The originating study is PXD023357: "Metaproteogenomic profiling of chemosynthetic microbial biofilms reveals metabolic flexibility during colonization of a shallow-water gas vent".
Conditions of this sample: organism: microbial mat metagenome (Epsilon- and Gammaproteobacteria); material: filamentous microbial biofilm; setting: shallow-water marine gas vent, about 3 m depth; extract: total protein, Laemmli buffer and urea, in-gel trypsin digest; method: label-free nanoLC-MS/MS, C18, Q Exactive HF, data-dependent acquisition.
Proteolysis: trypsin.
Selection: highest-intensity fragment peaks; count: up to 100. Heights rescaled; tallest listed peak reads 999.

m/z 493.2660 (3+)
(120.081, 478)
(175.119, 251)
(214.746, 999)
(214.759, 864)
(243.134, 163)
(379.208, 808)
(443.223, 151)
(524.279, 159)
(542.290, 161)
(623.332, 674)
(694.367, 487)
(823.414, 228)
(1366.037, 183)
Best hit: LGANSVLEAMLFGR (very strong)
Calculated mass: 1476.7759 Da | Mass error: +0.2 ppm | Intensity explained: 63% | Bond coverage: 7 of 13 | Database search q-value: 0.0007 | Measured neutral mass: 1476.776 Da | Order taken from the database: L1-S5, M10-L11, F12-G13
Fragment matches: imm(F) = 120.08, y1 = 175.12, LE internal = 243.13, y3 = 379.21, b5 = 443.22, b6-18 = 524.28, b6 = 542.29, y5 = 623.33, y6 = 694.37, y7 = 823.41